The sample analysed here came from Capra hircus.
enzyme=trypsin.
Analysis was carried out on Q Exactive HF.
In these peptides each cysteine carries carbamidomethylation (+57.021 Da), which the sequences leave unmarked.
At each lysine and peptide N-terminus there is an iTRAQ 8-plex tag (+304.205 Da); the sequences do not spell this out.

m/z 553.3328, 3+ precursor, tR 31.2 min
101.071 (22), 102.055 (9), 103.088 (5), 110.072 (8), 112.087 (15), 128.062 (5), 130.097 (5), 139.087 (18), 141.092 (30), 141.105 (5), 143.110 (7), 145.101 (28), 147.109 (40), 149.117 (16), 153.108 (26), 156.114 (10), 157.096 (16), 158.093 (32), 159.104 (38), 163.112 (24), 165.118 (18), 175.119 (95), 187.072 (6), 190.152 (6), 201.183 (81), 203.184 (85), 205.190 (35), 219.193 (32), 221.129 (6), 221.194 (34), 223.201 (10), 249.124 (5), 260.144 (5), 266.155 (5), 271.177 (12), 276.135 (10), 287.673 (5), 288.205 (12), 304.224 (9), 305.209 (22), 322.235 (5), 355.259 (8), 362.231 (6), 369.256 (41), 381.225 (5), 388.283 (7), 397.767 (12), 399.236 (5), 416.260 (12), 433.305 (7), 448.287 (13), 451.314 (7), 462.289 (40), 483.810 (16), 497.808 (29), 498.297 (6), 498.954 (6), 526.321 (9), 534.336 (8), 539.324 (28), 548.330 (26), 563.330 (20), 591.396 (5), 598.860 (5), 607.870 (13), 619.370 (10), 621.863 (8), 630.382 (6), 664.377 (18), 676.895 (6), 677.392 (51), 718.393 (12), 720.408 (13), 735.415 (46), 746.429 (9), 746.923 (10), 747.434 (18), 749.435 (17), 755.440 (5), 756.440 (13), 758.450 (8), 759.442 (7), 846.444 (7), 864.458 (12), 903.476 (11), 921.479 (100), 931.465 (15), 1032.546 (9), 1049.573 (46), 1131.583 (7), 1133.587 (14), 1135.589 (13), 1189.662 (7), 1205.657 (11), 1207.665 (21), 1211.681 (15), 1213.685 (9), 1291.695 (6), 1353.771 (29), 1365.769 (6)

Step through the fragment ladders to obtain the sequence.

The precursor ion (m/z 553.3328, charge 3+) has a neutral mass of 1656.977 Da.

y series from the C-terminal end, starting value H2O + H+ (19.018):
y1 175.119: +156.101 = R
y2 288.205: +113.086 = L/I
y3 416.260: +128.055 = Q
y4 563.330: +147.070 = F
y5 664.377: +101.047 = T
y6 735.415: +71.038 = A
y7 864.458: +129.043 = E
y8 921.479: +57.021 = G
From the final y ion to the whole peptide (MH+): 736.50 = K(+304.21) with the terminal +304.21

The match is KGEATFQLR (calculated mass 1656.977 Da). The masses do not tell L from I, so that choice is not read from the ladders.

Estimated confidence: 0.99
What each peak is: imm. Q = 101.071, imm. E = 102.055, imm. R-NH3 = 112.087, y_1-NH3 = 158.093, y_1 = 175.119, y_2-NH3 = 271.177, y_2 = 288.205, b_1 2+ = 369.256, b_2 2+ = 397.767, y_3-NH3 = 399.236, y_3 = 416.260, b_3 2+ = 462.289, b_4 2+ = 497.808, b_5-H2O 2+ = 539.324, b_5 2+ = 548.330, y_4 = 563.330, b_6 2+ = 621.863, y_5 = 664.377, b_7-H2O 2+ = 676.895, b_7-NH3 2+ = 677.392, y_6-NH3 = 718.393, y_6 = 735.415, y_7-H2O = 846.444, y_7 = 864.458, y_8-H2O = 903.476, y_8 = 921.479, b_7-NH3 = 1353.771